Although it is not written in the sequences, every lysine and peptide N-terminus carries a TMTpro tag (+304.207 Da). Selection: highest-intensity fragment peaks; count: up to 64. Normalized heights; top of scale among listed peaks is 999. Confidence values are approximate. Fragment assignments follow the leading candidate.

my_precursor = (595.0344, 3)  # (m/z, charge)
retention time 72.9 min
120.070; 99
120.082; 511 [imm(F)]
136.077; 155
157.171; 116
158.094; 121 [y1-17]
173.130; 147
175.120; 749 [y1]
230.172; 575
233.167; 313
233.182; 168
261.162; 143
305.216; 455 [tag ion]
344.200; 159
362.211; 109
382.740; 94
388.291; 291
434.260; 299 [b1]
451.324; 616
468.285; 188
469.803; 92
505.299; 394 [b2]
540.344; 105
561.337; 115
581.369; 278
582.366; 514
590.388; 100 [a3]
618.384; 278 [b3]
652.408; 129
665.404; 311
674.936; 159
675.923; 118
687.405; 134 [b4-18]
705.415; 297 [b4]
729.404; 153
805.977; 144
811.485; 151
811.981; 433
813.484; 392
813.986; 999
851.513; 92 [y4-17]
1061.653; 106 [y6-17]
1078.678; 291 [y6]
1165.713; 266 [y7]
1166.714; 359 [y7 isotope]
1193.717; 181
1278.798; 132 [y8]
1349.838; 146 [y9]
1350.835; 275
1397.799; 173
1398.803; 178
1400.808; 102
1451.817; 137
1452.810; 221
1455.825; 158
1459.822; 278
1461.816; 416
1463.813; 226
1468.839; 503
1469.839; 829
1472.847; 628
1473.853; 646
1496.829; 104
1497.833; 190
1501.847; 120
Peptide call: EALSPIKFNR
P(correct): 99%
Runners-up: none close
Monoisotopic mass: 1782.0649 Da; Precursor mass error: +9.2 ppm; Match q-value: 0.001; Protein: Dihydropyrimidine dehydrogenase [NADP(+)] (Dpyd, Q8CHR6); Taxon: Mus musculus; Observed mass: 1782.081 Da; Order not fixed by the main ion series: P5-N9

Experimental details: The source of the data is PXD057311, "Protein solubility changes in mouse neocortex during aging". The sample was obtained from Mus musculus. The digesting enzyme was trypsin. Setup: Orbitrap Exploris 480, HCD.